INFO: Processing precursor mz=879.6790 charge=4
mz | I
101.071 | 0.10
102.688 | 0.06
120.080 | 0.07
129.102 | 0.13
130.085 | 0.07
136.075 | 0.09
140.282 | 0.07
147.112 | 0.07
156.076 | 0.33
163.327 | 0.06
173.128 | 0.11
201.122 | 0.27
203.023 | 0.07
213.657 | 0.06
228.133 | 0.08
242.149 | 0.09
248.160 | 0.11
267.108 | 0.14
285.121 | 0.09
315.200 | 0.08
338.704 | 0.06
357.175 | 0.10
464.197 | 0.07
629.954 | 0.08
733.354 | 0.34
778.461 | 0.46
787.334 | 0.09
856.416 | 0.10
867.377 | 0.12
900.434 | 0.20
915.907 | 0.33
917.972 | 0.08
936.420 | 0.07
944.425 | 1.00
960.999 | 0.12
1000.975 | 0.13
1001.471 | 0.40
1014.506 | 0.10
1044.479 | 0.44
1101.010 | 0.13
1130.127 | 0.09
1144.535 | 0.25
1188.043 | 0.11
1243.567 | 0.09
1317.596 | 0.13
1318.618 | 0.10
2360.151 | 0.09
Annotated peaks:
156.076,y1 +H
285.121,y2 +E
1317.596,y11
915.907,y16++
944.425,y17++ +G
629.954,y17+++
1000.975,y18++ +L
1044.479,y19++ +S
1101.010,y20++ +L
1144.535,y21++ +S
1188.043,y22++ +S
201.122,b2 +LS
787.334,b7
900.434,b8 +L
267.108,y2-H2O
1243.567,y23-NH3++
173.128,a2
228.133,internal-LGG
242.149,internal-LQ
101.071,immonium Q
Peptide call: LSNN(deam)VEELLQSSLSLGGQEQAPEHKQEQGVEH (tentative, 45%) or LSN(deam)NVEELLQSSLSLGGQEQAPEHKQEQGVEH (tentative, 45%)
The peaks do not settle the modification site.
Source protein: Acrosin-binding protein (ACRBP, Q8NEB7) | Measured neutral mass: 3514.687 Da

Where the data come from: Organism of origin: Homo sapiens. Recorded for this sample: material: ejaculated spermatozoa. Precursor fragmentation: HCD.